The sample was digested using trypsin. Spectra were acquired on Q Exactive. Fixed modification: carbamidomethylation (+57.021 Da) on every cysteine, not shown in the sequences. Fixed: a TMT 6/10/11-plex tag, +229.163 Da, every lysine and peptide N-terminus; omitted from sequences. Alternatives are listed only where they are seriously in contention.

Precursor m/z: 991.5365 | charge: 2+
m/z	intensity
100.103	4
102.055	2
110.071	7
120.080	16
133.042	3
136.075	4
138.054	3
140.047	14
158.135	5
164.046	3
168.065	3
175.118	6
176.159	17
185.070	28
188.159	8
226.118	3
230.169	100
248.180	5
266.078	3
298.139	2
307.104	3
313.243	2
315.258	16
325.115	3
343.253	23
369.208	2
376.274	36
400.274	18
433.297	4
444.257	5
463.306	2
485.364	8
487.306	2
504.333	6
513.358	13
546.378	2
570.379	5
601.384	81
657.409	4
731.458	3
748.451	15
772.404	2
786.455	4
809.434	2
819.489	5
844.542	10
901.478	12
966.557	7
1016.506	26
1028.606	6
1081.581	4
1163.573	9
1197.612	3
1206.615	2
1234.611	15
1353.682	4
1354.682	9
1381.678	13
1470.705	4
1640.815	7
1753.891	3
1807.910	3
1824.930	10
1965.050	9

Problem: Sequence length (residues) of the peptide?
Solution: A total of 14 residues.

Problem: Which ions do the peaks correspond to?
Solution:
* 376.274 = y1
* 504.333 = y2
* 601.384 = y3
* 748.451 = y4
* 819.489 = y5
* 966.557 = y6
* 1081.581 = y7
* 343.253 = b1
* 400.274 = b2
* 513.358 = b3
* 570.379 = b4
* 657.409 = b5
* 786.455 = b6
* 901.478 = b7
* 1016.506 = b8
* 1163.573 = b9
* 1234.611 = b10
* 1381.678 = b11
* 487.306 = y2-NH3
* 315.258 = a1
* 485.364 = a3
* 1206.615 = a10
* 1353.682 = a11
* 226.118 = internal PQ
* 102.055 = Imm-E
* 120.080 = Imm-F
* 230.169 = intact tag

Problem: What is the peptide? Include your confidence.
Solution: LGLGSEDDFAFPQK, 0.99

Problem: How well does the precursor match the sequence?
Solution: Theoretical m/z = 991.5354, thus error = +1.1 ppm.

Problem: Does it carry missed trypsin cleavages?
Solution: There are none.

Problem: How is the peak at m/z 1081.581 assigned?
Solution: The peak at m/z 1081.581 is assigned to y7, which represents the last 7 residues (DFAFPQK), charge 1+.